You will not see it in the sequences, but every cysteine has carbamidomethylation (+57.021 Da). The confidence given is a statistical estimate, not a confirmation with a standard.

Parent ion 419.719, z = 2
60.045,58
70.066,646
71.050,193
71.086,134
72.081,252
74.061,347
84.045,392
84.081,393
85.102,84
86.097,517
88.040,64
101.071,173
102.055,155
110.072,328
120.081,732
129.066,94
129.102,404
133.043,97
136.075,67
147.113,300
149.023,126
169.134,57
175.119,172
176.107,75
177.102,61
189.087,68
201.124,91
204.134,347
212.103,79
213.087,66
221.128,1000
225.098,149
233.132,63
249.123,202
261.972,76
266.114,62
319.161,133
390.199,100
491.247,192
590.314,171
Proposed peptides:
1. TFVTADGK, 99%
PTMs: none; Elemental formula: C37H59N9O13; Calculated monoisotopic mass: 837.4232 Da; Bond coverage: 6 of 7; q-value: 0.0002; Measured neutral mass: 837.423 Da; Stretches of unproven order: T1-F2
Ions assigned: [(147.11, "y1"), (204.13, "y2"), (319.16, "y3"), (390.20, "y4"), (491.25, "y5"), (590.31, "y6"), (249.12, "b2"), (129.10, "y1-H2O"), (74.06, "a1"), (221.13, "a2"), (201.12, "internal VT"), (72.08, "imm. V"), (84.08, "imm. K-NH3"), (88.04, "imm. D"), (120.08, "imm. F")]

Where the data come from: Material from Canis lupus familiaris was analysed. Experimental condition: strain: adipose-derived mesenchymal stem cells; material: secretome (conditioned culture medium); health: healthy donor; medium: serum-free DMEM low glucose, 48 h; extract: TCA/deoxycholate protein precipitation, trypsin digest. The protease used was trypsin. MS instrument: Q Exactive Plus.